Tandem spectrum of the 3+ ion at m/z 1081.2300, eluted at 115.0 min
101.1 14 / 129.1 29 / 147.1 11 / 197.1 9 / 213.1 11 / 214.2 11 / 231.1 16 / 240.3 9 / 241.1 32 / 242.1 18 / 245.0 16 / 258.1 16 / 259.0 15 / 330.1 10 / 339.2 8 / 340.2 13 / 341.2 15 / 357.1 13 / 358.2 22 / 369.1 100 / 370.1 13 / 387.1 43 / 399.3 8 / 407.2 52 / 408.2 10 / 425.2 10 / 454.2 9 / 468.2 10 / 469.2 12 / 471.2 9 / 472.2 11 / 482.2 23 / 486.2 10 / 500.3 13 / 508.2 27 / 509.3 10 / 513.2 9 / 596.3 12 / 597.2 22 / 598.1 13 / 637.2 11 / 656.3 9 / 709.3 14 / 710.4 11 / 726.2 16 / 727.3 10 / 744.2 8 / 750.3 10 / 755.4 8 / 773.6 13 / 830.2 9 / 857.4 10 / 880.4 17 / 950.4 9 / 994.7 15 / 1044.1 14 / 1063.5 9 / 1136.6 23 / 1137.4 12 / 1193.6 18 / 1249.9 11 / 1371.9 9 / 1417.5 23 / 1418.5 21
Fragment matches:
147.1 y1
407.2 y3
508.2 y4
637.2 y5
750.3 y6
950.4 y8
1063.5 y9
596.3 y10++
1417.5 y12
709.3 y12++
773.6 y13++
830.2 y14++
880.4 y15++
994.7 y17++
1044.1 y18++
1136.6 y20++
1193.6 y21++
1249.9 y22++
1371.9 y24++
387.1 b3
500.3 b4
744.2 b6
857.4 b7
129.1 y1-H2O
241.1 b2-H2O
369.1 b3-H2O
482.2 b4-H2O
597.2 b5-H2O
726.2 b6-H2O
231.1 a2
472.2 a4
408.2 y3 M+1
509.3 y4 M+1
1418.5 y12 M+1
Matches:
1) EEQLDELLNAVDLTLKPEQIAELETPYK | 99%
Modified residues: none
Chemical formula: C144H233N33O51
Theoretical neutral mass: 3240.6653 Da
Precursor error: +0.9 ppm
Explained intensity: 66%
Cleavages seen: 19 of 27
Order not shown by the fragments: E1-Q3, D5-E6, N9-A10, D12-L13, P17-E18, A21-E22, P26-Y27

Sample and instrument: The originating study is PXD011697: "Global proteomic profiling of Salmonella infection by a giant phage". The sample derives from Salmonella phage SPN3US. Conditions of this sample: material: cells; medium: M9CA medium with glucose. Proteins were digested with trypsin. Which instrument? Orbitrap Fusion Lumos. Expect fragment mass errors of up to 0.5 m/z.